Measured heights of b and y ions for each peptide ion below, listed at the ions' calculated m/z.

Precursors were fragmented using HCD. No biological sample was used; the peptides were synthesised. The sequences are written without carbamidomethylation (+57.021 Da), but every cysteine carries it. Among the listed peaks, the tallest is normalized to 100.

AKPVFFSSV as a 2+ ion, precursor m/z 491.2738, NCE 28
m=118.086 h=64 "y1"
m=200.139 h=77 "b2"
m=205.118 h=100 "y2"
m=292.150 h=28 "y3"
m=297.192 h=1 "b3"
m=345.702 h=3 "b6++"
m=389.218 h=3 "b7++"
m=396.261 h=12 "b4"
m=432.734 h=1 "b8++"
m=439.219 h=11 "y4"
m=455.755 h=1 "y8++"
m=543.329 h=22 "b5"
m=586.287 h=15 "y5"
m=685.356 h=1 "y6"
m=690.397 h=24 "b6"
m=777.429 h=31 "b7"
m=782.408 h=64 "y7"
m=864.461 h=37 "b8"
m=910.503 h=3 "y8"

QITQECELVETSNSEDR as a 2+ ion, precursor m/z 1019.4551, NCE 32
m=175.119 h=26 "y1"
m=242.150 h=18 "b2"
m=290.146 h=13 "y2"
m=343.198 h=13 "b3"
m=419.188 h=3 "y3"
m=471.256 h=4 "b4"
m=506.221 h=10 "y4"
m=600.299 h=7 "b5"
m=620.263 h=13 "y5"
m=707.295 h=29 "y6"
m=760.329 h=2 "b6"
m=808.343 h=50 "y7"
m=889.372 h=4 "b7"
m=937.386 h=100 "y8"
m=1002.456 h=5 "b8"
m=1036.454 h=78 "y9"
m=1149.538 h=43 "y10"
m=1278.581 h=29 "y11"
m=1438.611 h=51 "y12"
m=1567.654 h=27 "y13"
m=1695.713 h=10 "y14"
m=1796.760 h=25 "y15"

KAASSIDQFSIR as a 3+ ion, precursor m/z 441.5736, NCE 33
m=175.119 h=33 "y1"
m=188.121 h=1 "y3++"
m=200.139 h=3 "b2"
m=261.655 h=3 "y4++"
m=271.176 h=15 "b3"
m=279.666 h=1 "b6++"
m=288.203 h=17 "y2"
m=337.179 h=2 "b7++"
m=358.208 h=11 "b4"
m=375.235 h=100 "y3"
m=445.241 h=55 "b5"
m=474.743 h=1 "b9++"
m=522.303 h=90 "y4"
m=558.325 h=24 "b6"
m=650.362 h=36 "y5"
m=673.352 h=21 "b7"
m=765.389 h=33 "y6"
m=801.410 h=8 "b8"
m=878.473 h=1 "y7"

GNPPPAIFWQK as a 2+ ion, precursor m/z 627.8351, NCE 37
m=147.113 h=21 "y1"
m=172.072 h=27 "b2"
m=269.124 h=7 "b3"
m=275.171 h=13 "y2"
m=366.177 h=3 "b4"
m=445.250 h=37 "y7++"
m=461.251 h=24 "y3"
m=493.777 h=100 "y8++"
m=542.303 h=18 "y9++"
m=608.319 h=29 "y4"
m=721.403 h=16 "y5"
m=792.440 h=15 "y6"
m=889.493 h=73 "y7"
m=986.546 h=51 "y8"
m=1083.599 h=8 "y9"

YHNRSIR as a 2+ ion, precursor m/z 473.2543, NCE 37
m=175.119 h=100 "y1"
m=288.203 h=11 "y2"
m=301.130 h=68 "b2"
m=323.193 h=6 "y5++"
m=375.235 h=12 "y3"
m=386.198 h=4 "b6++"
m=391.723 h=24 "y6++"
m=415.172 h=4 "b3"
m=571.274 h=11 "b4"
m=645.379 h=4 "y5"
m=658.306 h=10 "b5"
m=771.390 h=14 "b6"

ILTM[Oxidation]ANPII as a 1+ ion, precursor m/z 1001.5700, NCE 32
m=227.175 h=29 "b2"
m=245.186 h=15 "y2"
m=328.223 h=45 "b3"
m=342.239 h=100 "y3"
m=456.282 h=25 "y4"
m=475.258 h=28 "b4"
m=546.296 h=54 "b5"
m=660.339 h=64 "b6"
m=757.391 h=28 "b7"

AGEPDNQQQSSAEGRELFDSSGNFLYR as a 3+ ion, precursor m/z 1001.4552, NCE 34
m=129.066 h=23 "b2"
m=175.119 h=42 "y1"
m=258.108 h=18 "b3"
m=338.182 h=11 "y2"
m=355.161 h=2 "b4"
m=451.266 h=8 "y3"
m=470.188 h=6 "b5"
m=584.231 h=11 "b6"
m=598.335 h=7 "y4"
m=769.399 h=12 "y6"
m=802.397 h=6 "y13++"
m=830.908 h=60 "y14++"
m=840.348 h=3 "b8"
m=856.431 h=12 "y7"
m=895.429 h=21 "y15++"
m=930.947 h=20 "y16++"
m=943.463 h=100 "y8"
m=974.463 h=35 "y17++"
m=1017.979 h=74 "y18++"
m=1058.490 h=27 "y9"
m=1082.009 h=60 "y19++"
m=1146.038 h=46 "y20++"
m=1205.559 h=24 "y10"
m=1210.067 h=21 "y21++"
m=1267.089 h=23 "y22++"
m=1318.643 h=11 "y11"
m=1324.602 h=20 "y23++"
m=1373.129 h=23 "y24++"
m=1447.685 h=7 "y12"

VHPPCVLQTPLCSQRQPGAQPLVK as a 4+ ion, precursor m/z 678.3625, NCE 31
m=147.113 h=23 "y1"
m=237.135 h=50 "b2"
m=246.181 h=15 "y2"
m=296.139 h=5 "b5++"
m=334.187 h=4 "b3"
m=345.673 h=7 "b6++"
m=402.215 h=8 "b7++"
m=405.248 h=3 "y8++"
m=456.318 h=34 "y4"
m=466.245 h=4 "b8++"
m=516.768 h=5 "b9++"
m=560.307 h=25 "y15+++"
m=591.271 h=25 "b5"
m=593.989 h=3 "y16+++"
m=654.873 h=9 "y12++"
m=690.339 h=53 "b6"
m=734.888 h=39 "y13++"
m=745.368 h=3 "b13++"
m=791.430 h=20 "y14++"
m=803.423 h=23 "b7"
m=809.488 h=11 "y8"
m=825.438 h=9 "y22+++"
m=839.956 h=100 "y15++"
m=887.448 h=5 "b15++"
m=890.480 h=25 "y16++"
m=931.482 h=16 "b8"
m=951.477 h=3 "b16++"
m=954.510 h=14 "y17++"
m=1032.530 h=7 "b9"

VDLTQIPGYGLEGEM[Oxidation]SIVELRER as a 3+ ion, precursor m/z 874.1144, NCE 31
m=175.119 h=6 "y1"
m=215.103 h=1 "b2"
m=328.187 h=41 "b3"
m=429.234 h=3 "b4"
m=557.293 h=2 "b5"
m=573.347 h=4 "y4"
m=667.840 h=3 "y11++"
m=670.377 h=4 "b6"
m=732.362 h=3 "y12++"
m=788.904 h=2 "y13++"
m=817.414 h=8 "y14++"
m=898.946 h=2 "y15++"
m=927.457 h=7 "y16++"
m=975.983 h=100 "y17++"
m=1147.078 h=6 "y20++"

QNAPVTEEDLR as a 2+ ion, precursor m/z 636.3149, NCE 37
m=175.119 h=21 "y1"
m=243.109 h=27 "b2"
m=288.203 h=100 "y2"
m=314.146 h=15 "b3"
m=403.230 h=8 "y3"
m=479.746 h=6 "y8++"
m=532.273 h=12 "y4"
m=661.315 h=13 "y5"
m=762.363 h=56 "y6"
m=861.431 h=24 "y7"
m=958.484 h=85 "y8"
m=1029.521 h=23 "y9"
m=1143.564 h=5 "y10"

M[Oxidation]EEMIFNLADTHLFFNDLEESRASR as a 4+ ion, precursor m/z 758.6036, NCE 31
m=175.119 h=29 "y1"
m=277.085 h=87 "b2"
m=288.664 h=16 "y5++"
m=333.188 h=9 "y3"
m=353.186 h=10 "y6++"
m=406.128 h=95 "b3"
m=417.707 h=5 "y7++"
m=474.249 h=58 "y8++"
m=531.762 h=5 "y9++"
m=537.168 h=36 "b4"
m=574.285 h=24 "y14+++"
m=576.321 h=10 "y5"
m=588.784 h=11 "y10++"
m=607.967 h=22 "y15+++"
m=646.310 h=14 "y16+++"
m=650.252 h=7 "b5"
m=662.318 h=38 "y11++"
m=669.989 h=22 "y17+++"
m=705.364 h=4 "y6"
m=707.684 h=29 "y18+++"
m=735.852 h=91 "y12++"
m=745.698 h=39 "y19+++"
m=792.394 h=100 "y13++"
m=794.721 h=90 "y20+++"
m=832.415 h=28 "y21+++"
m=860.924 h=49 "y14++"
m=876.095 h=9 "y22+++"
m=911.448 h=68 "y15++"
m=947.490 h=14 "y8"
m=968.961 h=63 "y16++"
m=1004.480 h=100 "y17++"
m=1061.022 h=37 "y18++"
m=1062.517 h=8 "y9"
m=1118.043 h=37 "y19++"
m=1191.577 h=48 "y20++"
m=1248.119 h=9 "y21++"

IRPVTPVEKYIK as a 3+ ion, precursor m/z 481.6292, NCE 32
m=147.113 h=22 "y1"
m=233.660 h=2 "b4++"
m=260.197 h=8 "y2"
m=270.192 h=21 "b2"
m=276.181 h=2 "y4++"
m=284.184 h=18 "b5++"
m=332.711 h=9 "b6++"
m=340.703 h=1 "y5++"
m=367.245 h=3 "b3"
m=382.245 h=1 "b7++"
m=423.260 h=18 "y3"
m=438.763 h=56 "y7++"
m=446.766 h=1 "b8++"
m=466.314 h=77 "b4"
m=489.287 h=4 "y8++"
m=510.814 h=1 "b9++"
m=551.355 h=18 "y4"
m=567.361 h=100 "b5"
m=587.348 h=2 "y10++"
m=592.345 h=11 "b10++"
m=648.887 h=2 "b11++"
m=665.398 h=2 "y11++"
m=680.398 h=56 "y5"
m=763.482 h=10 "b7"
m=779.466 h=28 "y6"
m=876.519 h=44 "y7"
m=892.525 h=10 "b8"
m=977.567 h=2 "y8"
m=1020.620 h=3 "b9"